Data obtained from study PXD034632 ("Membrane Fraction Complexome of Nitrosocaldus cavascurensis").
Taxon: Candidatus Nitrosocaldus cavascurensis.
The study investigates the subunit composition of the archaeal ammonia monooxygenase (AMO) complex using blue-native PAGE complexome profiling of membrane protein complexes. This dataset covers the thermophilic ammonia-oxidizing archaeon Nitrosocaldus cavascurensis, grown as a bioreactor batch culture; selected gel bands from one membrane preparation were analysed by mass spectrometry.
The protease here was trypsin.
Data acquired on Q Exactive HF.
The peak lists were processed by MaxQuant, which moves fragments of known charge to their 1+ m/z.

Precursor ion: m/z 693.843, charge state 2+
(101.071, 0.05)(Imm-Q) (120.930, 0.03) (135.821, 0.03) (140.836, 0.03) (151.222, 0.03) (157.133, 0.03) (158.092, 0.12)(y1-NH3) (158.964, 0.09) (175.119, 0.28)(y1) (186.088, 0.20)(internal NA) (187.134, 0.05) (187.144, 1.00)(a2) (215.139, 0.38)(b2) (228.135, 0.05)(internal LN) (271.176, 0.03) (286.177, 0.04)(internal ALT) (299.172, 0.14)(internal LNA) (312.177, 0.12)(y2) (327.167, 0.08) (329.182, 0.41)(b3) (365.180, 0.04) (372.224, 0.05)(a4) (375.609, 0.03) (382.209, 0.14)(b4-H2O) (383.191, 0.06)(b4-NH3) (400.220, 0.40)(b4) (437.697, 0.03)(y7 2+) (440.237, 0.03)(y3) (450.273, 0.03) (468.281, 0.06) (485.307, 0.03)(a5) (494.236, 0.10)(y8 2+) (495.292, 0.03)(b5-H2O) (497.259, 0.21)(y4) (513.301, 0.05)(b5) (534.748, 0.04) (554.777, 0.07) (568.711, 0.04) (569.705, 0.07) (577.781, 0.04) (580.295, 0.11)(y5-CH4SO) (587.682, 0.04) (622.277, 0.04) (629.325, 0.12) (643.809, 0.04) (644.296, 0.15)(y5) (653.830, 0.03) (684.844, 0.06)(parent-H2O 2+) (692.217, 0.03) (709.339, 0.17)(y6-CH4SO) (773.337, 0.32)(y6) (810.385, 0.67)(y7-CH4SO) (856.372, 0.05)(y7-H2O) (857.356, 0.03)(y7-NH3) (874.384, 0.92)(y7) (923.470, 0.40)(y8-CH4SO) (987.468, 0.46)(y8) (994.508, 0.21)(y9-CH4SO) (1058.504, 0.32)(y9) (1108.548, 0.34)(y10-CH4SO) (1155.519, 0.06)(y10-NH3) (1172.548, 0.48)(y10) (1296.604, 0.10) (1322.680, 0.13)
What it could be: {"TLNALTEM[Oxidation]GQHR": 0.99}
Modified residues: oxidation on M8 | Molecular formula: C56H95N19O20S | Monoisotopic mass: 1385.6721 Da | Bond coverage: 10 of 11 | Protein: DUF2070 domain-containing protein (NCAV_0774, A0A2K5AQQ2) | Protein positions: 404-415 | Measured neutral mass: 1385.671 Da | Order not shown by the fragments: T1-L2